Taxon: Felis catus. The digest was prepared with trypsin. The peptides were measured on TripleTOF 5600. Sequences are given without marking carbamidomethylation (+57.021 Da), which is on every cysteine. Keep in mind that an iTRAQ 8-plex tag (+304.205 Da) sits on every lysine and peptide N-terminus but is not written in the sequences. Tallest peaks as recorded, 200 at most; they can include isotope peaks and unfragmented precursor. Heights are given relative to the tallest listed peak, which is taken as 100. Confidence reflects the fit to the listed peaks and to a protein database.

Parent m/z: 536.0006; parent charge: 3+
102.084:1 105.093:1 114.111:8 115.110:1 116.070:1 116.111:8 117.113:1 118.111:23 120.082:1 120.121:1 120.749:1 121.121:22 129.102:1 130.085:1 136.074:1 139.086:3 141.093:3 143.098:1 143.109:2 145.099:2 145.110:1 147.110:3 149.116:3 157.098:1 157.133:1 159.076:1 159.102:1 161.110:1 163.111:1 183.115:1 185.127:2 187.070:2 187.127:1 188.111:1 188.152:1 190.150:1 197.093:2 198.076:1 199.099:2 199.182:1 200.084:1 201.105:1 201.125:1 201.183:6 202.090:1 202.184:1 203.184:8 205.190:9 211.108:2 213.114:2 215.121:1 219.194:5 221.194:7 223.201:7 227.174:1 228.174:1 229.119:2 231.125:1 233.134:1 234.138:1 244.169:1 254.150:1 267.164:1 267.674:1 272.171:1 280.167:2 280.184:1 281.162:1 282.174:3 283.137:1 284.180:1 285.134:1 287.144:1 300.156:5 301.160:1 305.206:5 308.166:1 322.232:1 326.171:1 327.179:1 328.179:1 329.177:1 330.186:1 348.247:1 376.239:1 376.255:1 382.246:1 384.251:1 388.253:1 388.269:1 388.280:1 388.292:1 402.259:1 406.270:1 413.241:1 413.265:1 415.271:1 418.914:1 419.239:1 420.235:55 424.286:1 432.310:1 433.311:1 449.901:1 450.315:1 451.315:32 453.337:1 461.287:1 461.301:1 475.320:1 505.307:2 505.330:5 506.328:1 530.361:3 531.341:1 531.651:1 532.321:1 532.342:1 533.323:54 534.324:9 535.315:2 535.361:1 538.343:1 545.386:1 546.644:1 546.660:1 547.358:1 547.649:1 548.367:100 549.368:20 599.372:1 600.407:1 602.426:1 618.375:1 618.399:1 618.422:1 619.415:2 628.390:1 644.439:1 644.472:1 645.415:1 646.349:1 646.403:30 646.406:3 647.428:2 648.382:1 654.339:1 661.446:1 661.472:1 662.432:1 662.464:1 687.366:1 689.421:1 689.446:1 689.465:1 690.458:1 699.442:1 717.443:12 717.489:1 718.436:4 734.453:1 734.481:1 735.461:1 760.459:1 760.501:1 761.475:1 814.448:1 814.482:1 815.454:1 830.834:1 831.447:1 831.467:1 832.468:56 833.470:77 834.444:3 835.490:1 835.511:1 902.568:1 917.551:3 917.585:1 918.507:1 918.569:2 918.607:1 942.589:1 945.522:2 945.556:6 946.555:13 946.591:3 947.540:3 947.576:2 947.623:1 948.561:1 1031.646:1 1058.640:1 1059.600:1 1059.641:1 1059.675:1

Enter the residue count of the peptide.
The peptide is 9 residues long.

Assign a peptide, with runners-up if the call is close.
DILADLIPK - very strong, 99%

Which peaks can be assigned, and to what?
114.111 tag reporter; 115.110 tag reporter; 116.111 tag reporter; 117.113 tag reporter; 118.111 tag reporter; 120.121 tag reporter; 121.121 tag reporter; 157.133 internal-LA-CO; 159.076 internal-AD-CO; 185.127 internal-LA; 187.070 internal-AD; 201.125 internal-DL-CO; 227.174 internal-IL; 229.119 internal-DL; 300.156 internal-LAD; 301.160 internal-LAD isotope; 413.241 internal-ILAD; 420.235 b1; 451.315 y1; 505.330 a2; 506.328 a2 isotope; 530.361 y2-H2O; 531.341 y2-NH3; 533.323 b2; 534.324 b2 isotope; 548.367 y2; 549.368 y2 isotope; 628.390 b3-H2O; 646.406 b3; 661.446 y3; 689.446 a4; 699.442 b4-H2O; 717.443 b4; 814.448 b5-H2O; 832.468 b5; 942.589 y6-H2O; 945.556 b6; 1058.640 b7